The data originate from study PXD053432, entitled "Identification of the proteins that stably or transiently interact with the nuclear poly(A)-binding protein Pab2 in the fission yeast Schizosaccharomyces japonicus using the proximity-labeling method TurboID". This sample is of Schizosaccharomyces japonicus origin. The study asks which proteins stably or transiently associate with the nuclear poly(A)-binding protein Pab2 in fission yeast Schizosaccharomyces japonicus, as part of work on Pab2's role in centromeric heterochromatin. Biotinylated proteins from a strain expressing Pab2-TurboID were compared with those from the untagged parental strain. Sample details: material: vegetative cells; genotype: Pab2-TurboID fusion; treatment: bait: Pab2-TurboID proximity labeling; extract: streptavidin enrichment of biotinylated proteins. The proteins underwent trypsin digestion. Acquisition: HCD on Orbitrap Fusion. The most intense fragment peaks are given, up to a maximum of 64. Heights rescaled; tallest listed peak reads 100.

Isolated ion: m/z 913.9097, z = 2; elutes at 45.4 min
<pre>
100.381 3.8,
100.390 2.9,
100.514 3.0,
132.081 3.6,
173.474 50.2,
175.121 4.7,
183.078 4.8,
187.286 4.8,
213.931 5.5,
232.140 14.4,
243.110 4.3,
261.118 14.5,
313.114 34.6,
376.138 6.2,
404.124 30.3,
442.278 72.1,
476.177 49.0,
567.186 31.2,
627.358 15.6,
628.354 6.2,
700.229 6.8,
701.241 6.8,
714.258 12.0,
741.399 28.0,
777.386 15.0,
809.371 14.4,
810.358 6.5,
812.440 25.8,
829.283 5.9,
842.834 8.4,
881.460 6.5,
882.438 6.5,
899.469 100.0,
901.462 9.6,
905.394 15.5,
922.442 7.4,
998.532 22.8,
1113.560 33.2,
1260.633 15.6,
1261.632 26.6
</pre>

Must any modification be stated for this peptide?
Yes, the peptide carries acetylation on the N-terminus and carbamidomethylation on C3.

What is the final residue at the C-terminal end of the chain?
The residue is arginine (R).

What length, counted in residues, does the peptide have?
16 amino acid residues.

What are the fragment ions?
175.12: y1
232.14: y2
243.11: int ANG
404.12: b3
442.28: y4
567.19: b4
627.36: y6
714.26: b5
741.40: y7
812.44: y8
829.28: b6
881.46: y9-H2O
882.44: y9-NH3
899.47: y9
905.39: precursor-NH3++
998.53: y10
1113.56: y11
1260.63: y12

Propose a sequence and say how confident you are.
[+42.0106]-SNC[+57.0215]YFDVSANGQPLGR
Match confidence: 99%

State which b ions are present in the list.
b3, b4, b5 and b6.

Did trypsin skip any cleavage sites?
No missed sites.

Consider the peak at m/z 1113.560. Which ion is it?
The ion observed at m/z 1113.560 is y11. It represents the last 11 residues (DVSANGQPLGR), charge 1+.

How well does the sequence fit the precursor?
Against the calculated m/z of 913.9100, the error is -0.3 ppm.